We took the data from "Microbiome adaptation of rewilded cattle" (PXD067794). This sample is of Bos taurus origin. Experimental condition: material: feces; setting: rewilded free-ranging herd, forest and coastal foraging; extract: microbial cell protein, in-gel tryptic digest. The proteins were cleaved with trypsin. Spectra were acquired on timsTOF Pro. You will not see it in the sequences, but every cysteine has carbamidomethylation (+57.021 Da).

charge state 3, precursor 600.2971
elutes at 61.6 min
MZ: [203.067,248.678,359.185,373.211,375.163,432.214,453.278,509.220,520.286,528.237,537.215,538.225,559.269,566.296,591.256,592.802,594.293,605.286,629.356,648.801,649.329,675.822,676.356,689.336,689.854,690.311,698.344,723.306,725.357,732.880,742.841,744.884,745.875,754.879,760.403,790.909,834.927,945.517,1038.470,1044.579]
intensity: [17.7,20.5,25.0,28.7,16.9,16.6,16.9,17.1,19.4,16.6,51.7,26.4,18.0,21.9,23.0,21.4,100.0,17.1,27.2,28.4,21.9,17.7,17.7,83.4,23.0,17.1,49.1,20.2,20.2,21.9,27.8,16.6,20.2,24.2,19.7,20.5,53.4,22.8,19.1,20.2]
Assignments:
ion	m/z
b4	537.215
b6	723.306
b8	1038.470
b11^2	698.344
b12^2	754.879
y2-NH3	203.067
b11-H2O^2	689.336
b12-H2O^2	745.875
a4	509.220
p-H2O^3	594.293
int. TIAS	373.211
Proposed peptide: VCNYVSW[Oxidation]IKQTIASN
Confidence: toss-up, 40%
Competing matches: something unlisted (toss-up, 60%)
Neutral mass: 1797.869 Da